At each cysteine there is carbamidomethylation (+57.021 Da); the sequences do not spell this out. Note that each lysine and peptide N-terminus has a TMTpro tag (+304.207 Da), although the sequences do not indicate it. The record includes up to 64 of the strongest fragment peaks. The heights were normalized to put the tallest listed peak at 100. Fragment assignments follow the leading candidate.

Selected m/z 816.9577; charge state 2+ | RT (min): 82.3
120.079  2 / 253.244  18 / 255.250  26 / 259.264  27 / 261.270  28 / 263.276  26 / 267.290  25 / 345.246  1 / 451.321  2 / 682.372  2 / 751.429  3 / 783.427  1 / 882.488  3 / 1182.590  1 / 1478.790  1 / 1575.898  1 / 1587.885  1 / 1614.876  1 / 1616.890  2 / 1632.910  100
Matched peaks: 1632.910 precursor+, 882.488 b5+, 751.429 y4+, 451.321 y1+, 120.079 Imm-F, 682.372 b3+, 1182.590 b8+, 783.427 b4+
Ranking: {"TFETVGQDK": 0.90}
PTMs: only the fixed ones
Theoretical neutral mass: 1631.9016 Da
Intensity explained: 42%
Bonds covered: 4 of 8
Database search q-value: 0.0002
Measured neutral mass: 1631.901 Da

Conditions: The sample under study is from Cricetulus griseus. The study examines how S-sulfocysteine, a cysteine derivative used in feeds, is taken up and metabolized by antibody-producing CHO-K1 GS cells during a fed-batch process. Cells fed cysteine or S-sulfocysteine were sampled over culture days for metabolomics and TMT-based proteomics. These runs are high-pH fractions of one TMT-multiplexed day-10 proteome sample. Experimental condition: run type: fraction series; strain: CHO-K1 GS; material: cells; extract: tryptic peptides, high pH reversed-phase fraction; fraction: fraction 2. Protease used: trypsin. Data acquired on timsTOF Pro.